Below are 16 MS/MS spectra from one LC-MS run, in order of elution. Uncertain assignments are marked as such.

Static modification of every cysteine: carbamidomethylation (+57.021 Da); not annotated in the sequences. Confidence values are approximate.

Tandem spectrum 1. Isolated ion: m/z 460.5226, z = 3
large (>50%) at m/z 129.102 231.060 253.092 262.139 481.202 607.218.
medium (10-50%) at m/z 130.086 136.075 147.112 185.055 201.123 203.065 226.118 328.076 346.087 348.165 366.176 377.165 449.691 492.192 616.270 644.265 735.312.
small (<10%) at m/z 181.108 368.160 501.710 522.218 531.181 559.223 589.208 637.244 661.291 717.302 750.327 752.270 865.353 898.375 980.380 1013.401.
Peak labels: no ion series assigned
Peptide: no confident match

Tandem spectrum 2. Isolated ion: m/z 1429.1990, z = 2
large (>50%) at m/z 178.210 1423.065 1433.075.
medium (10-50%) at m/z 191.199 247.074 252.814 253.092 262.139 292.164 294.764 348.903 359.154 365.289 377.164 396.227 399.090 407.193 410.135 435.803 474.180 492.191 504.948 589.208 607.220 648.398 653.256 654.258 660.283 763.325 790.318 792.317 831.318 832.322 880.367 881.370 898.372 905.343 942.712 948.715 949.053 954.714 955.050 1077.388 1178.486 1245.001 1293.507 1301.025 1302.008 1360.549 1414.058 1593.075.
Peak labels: no ion series assigned
Peptide: no reliable match

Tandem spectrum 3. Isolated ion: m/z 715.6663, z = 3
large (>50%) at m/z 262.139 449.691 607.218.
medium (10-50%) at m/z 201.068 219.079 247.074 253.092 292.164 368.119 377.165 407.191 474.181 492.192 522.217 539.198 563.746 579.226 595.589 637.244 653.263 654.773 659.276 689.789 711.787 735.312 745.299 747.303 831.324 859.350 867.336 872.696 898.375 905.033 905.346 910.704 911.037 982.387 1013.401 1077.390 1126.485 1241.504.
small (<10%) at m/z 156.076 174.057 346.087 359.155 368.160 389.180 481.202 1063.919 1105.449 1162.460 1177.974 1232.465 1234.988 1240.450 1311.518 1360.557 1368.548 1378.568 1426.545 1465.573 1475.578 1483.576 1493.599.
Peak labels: no ion series assigned
Peptide: not identified

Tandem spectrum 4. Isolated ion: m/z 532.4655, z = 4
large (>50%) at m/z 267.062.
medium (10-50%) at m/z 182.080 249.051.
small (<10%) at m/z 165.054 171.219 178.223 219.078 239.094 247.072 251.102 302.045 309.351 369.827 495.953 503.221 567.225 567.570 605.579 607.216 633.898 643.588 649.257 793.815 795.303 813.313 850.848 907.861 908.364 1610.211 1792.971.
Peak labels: no ion series assigned
Peptide: unassigned

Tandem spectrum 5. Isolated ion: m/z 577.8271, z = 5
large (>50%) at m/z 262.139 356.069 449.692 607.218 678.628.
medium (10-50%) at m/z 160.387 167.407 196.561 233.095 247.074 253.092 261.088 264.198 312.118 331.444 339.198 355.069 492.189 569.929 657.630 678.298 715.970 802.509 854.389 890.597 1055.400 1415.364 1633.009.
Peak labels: no ion series assigned
Peptide: no confident match

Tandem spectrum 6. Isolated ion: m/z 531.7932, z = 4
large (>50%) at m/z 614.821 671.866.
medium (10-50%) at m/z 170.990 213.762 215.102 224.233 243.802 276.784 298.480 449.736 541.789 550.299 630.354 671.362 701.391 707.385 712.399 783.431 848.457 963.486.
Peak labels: {"550.299": "y10(2+)", "614.821": "y11(2+) +E", "671.362": "y12(2+) +I", "712.399": "b7", "783.431": "b8 +A", "541.789": "y10-17(2+)", "215.102": "internal DV", "671.866": "y12(2+) 13C"}
Peptide: AQKDVGIAIEQAEAARVQAR (0.60)

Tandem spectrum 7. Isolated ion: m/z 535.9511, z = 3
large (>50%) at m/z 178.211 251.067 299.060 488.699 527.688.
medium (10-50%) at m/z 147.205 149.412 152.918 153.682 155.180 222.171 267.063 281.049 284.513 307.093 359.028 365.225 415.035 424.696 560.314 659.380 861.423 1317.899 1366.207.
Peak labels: {"560.314": "y5", "659.380": "y6 +V", "424.696": "b7(2+)"}
Peptide: DYRSTPQVVSLANR (0.60)

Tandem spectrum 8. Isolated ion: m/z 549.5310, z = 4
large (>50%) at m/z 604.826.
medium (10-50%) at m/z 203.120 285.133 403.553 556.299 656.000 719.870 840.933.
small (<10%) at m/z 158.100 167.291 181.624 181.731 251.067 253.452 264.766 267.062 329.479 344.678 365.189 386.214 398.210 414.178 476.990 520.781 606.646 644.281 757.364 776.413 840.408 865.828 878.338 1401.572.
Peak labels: {"386.214": "y3 +NPR", "520.781": "y9(2+)", "556.299": "y10(2+) +A", "604.826": "y11(2+) +P", "403.553": "y11(3+)", "719.870": "y13(2+) +TE", "776.413": "y14(2+) +I", "606.646": "y16(3+) +HE", "644.281": "b5", "757.364": "b6 +I", "840.933": "b15(2+)", "285.133": "y5-17(2+)", "840.408": "b7-18", "203.120": "a2", "414.178": "internal FHE"}
Peptide: MVFHEITEPAIRNAAENPR (0.90)
Mods: none; Formula: C95H151N29O29S; Order not shown by the fragments: M1-F3, H4-E5, T7-E8, I11-A15, N17-R19

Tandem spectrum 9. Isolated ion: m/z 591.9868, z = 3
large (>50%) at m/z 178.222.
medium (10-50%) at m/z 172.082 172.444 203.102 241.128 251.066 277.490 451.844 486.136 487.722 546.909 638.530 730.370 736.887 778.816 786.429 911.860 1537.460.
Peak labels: {"736.887": "y14(2+)", "786.429": "y15(2+) +V", "203.102": "b2 +TT"}
Peptide: TTVSAADNSRINKLLNG (0.60)

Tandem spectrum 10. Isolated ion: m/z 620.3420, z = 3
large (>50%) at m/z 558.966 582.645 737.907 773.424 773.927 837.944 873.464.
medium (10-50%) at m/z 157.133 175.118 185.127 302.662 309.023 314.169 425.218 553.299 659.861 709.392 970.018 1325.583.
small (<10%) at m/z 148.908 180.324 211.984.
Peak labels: {"175.118": "y1 +R", "425.218": "y7(2+)", "659.861": "y11(2+)", "709.392": "y12(2+) +V", "737.907": "y13(2+) +G", "773.424": "y14(2+) +A", "837.944": "y15(2+) +E", "558.966": "y15(3+)", "873.464": "y16(2+) +A", "582.645": "y16(3+)", "185.127": "b2 +LA", "314.169": "b3 +E", "157.133": "a2", "773.927": "y14(2+) 13C"}
Peptide: LAEAGVKLIDNAAFRDR (0.99)
Mods: none; Formula: C81H135N25O25; Order not shown by the fragments: K7-D10, N11-D16

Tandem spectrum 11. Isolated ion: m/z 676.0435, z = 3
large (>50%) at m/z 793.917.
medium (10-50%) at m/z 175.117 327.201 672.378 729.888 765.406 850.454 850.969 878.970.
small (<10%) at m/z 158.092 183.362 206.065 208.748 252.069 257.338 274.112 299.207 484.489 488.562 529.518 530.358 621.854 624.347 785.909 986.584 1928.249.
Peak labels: {"175.117": "y1 +R", "621.854": "y11(2+)", "672.378": "y12(2+) +T", "729.888": "y13(2+) +D", "765.406": "y14(2+) +A", "793.917": "y15(2+) +G", "850.454": "y16(2+) +I", "878.970": "y17(2+) +G", "327.201": "b4", "158.092": "y1-17", "299.207": "a4"}
Peptide: GVLGIGADTAQATAAELRRR (0.90)
Mods: none; Formula: C84H148N30O28; Order not shown by the fragments: G1-L3, A10-R19

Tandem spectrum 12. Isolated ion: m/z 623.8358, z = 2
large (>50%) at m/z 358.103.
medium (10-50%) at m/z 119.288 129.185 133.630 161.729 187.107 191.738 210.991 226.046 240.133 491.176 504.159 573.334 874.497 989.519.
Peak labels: {"573.334": "y5", "874.497": "y8 +TTV", "989.519": "y9 +D", "187.107": "b2 +VS", "240.133": "b3-18"}
Peptide: VSADTTVGDLLR (0.90)
Mods: none; Formula: C52H91N15O20; Order not shown by the fragments: V1-S2, T5-V7, G8-R12

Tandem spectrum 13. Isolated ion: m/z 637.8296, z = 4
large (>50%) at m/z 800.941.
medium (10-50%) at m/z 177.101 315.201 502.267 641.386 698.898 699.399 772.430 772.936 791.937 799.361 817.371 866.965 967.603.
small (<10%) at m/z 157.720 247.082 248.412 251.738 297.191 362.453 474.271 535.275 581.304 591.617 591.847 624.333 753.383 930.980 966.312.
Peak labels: {"315.201": "y3 +PAK", "967.603": "y8", "591.847": "y10(2+) +NT", "641.386": "y11(2+) +V", "698.898": "y12(2+) +D", "772.430": "y13(2+) +F", "800.941": "y14(2+) +G", "930.980": "y16(2+) +EM", "502.267": "b5", "817.371": "b8 +GEE", "297.191": "y3-18", "791.937": "y14-18(2+)", "624.333": "b7-64", "799.361": "b8-18", "474.271": "a5", "699.399": "y12(2+) 13C", "772.936": "y13(2+) 13C"}
Peptide: M[+15.9949]LAGLGEEMGFDVNTPWKKLPAK (0.90)
Mods: oxidation on M1; Formula: C115H182N28O33S2; Order not shown by the fragments: M1-L5, G6-E7, N14-T15, P16-L20, P21-K23

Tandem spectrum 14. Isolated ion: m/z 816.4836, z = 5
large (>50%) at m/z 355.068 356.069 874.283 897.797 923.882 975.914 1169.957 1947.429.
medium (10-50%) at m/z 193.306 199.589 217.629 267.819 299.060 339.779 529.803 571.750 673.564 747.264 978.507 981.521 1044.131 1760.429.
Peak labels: no ion series assigned
Peptide: no reliable match

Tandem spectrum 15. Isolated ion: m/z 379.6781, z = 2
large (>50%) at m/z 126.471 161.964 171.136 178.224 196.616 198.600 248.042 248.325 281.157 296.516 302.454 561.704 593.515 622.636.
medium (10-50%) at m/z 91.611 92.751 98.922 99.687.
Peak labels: no ion series assigned
Peptide: not identified

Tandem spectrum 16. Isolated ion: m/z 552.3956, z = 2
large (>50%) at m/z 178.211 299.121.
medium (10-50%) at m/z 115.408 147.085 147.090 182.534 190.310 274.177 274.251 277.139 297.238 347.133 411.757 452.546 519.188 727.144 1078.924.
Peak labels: no ion series assigned
Peptide: not identified

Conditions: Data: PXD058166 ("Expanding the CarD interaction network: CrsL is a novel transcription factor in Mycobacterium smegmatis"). Sampled organism(s): Mycolicibacterium smegmatis. The sample: material: cells; genotype: wild type (untagged); time: exponential phase (6 h); medium: Middlebrook 7H9 with 0.2% glycerol and 0.05% Tween 80; extract: anti-FLAG immunoprecipitation eluate. The enzyme used for digestion was trypsin. Data were collected with HCD fragmentation on Orbitrap Fusion Lumos.